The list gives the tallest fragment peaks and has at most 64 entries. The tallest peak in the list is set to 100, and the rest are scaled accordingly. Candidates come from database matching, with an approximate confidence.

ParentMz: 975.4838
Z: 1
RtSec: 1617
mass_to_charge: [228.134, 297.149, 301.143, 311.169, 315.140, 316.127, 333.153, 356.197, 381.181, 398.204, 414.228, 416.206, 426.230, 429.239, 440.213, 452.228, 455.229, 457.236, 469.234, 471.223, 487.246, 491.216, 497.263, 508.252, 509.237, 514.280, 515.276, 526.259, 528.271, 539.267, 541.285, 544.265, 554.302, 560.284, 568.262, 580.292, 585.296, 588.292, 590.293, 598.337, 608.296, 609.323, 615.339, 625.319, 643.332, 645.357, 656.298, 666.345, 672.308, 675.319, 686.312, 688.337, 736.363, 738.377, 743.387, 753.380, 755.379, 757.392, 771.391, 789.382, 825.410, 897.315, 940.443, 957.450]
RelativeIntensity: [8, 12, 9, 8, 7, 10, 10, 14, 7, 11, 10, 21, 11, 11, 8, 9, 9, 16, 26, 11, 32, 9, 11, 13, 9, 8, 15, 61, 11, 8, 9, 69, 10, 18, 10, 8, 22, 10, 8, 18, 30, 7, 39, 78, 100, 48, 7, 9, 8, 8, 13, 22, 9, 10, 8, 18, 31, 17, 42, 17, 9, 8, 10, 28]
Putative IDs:
#1 SVTQAGVQW 99%
Modified residues: none | Chemical formula: C43H66N12O14 | Theoretical neutral mass: 974.4821 Da | Precursor mass error: -5.8 ppm | Explained intensity: 55% | Bond coverage: 7 of 8 | Precursor neutral mass: 974.477 Da | Order not fixed by the main ion series: S1-V2
Peak annotations:
m/z 228.13: int VQ
m/z 301.14: int TQA
m/z 315.14: y2-H2O
m/z 333.15: y2
m/z 398.20: b4-H2O
m/z 416.21: b4
m/z 469.23: b5-H2O
m/z 471.22: y4-H2O
m/z 487.25: b5
m/z 526.26: b6-H2O
m/z 544.27: b6
m/z 560.28: y5
m/z 615.34: a7
m/z 625.32: b7-H2O
m/z 643.33: b7
m/z 688.34: y6
m/z 743.39: a8
m/z 753.38: b8-H2O
m/z 771.39: b8
m/z 789.38: y7
m/z 957.45: p-H2O

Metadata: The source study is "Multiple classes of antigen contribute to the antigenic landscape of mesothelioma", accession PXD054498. The sample analysed here came from Homo sapiens. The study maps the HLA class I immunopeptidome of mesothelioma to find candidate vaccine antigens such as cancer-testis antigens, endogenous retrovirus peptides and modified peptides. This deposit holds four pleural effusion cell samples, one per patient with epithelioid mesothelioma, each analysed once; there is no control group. Sample conditions: material: pleural effusion cells; clinical group: epithelioid malignant pleural mesothelioma; extract: HLA class I peptides (W6/32 immunoprecipitation). Protease treatment was omitted before the peptides were measured. MS instrument: Bruker Daltonics timsTOF series.